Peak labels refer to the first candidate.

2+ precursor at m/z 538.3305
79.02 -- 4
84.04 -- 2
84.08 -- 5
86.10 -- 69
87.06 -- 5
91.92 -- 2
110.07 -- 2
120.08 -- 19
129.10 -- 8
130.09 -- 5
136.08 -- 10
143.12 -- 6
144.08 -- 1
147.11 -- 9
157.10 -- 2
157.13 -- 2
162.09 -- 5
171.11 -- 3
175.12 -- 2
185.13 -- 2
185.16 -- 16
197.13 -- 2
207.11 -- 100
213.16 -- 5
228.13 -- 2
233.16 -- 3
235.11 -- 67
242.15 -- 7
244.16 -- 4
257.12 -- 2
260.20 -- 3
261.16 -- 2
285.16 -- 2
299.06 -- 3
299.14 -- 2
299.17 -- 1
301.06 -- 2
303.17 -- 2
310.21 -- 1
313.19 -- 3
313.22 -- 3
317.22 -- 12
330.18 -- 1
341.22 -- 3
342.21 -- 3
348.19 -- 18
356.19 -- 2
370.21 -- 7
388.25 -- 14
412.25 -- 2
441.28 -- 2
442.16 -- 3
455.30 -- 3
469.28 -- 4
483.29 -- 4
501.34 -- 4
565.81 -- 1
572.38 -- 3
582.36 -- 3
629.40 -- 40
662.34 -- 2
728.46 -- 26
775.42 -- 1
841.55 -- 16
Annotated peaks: 147.11 -> y1+; 260.20 -> y2+; 317.22 -> y3+; 388.25 -> y4+; 501.34 -> y5+; 572.38 -> y6+; 629.40 -> y7+; 728.46 -> y8+; 841.55 -> y9+; 235.11 -> b2+; 348.19 -> b3+; 129.10 -> y1-H2O+; 130.09 -> y1-NH3+; 330.18 -> b3-H2O+; 207.11 -> a2+; 143.12 -> internal-GL-CO; 157.10 -> internal-VG; 157.13 -> internal-AI-CO; 171.11 -> internal-GL; 185.13 -> internal-AI; 185.16 -> internal-LV-CO; 213.16 -> internal-LV; 228.13 -> internal-VGA; 233.16 -> internal-FL-CO; 242.15 -> internal-GAI; 261.16 -> internal-FL; 313.19 -> internal-GAIA; 341.22 -> internal-LVGA; 84.08 -> imm K-NH3; 86.10 -> imm L/I; 120.08 -> imm F
Match: SFLVGAIAGLK
Certainty: secure, 99%
Other contenders: none close
Modified residues: none
Chemical formula: C51H86N12O13
Calculated monoisotopic mass: 1074.6437 Da
Protein match: Basic membrane protein family protein (COPRO5265_0859, B5Y8V0)
Location: 162-172
Taxon: Coprothermobacter proteolyticus
Observed mass: 1074.646 Da
Cleavage: one end was not made by the enzyme

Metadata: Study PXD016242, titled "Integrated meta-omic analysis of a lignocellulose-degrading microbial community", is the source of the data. Recorded for this sample: organism: SEM1b microbial consortium (Ruminiclostridium thermocellum, Coprothermobacter proteolyticus, Methanothermobacter thermautotrophicus and others); material: cells from culture; medium: spruce cellulose medium; time: 13 h. Cleavage enzyme: trypsin. Data were collected with HCD fragmentation on Q Exactive.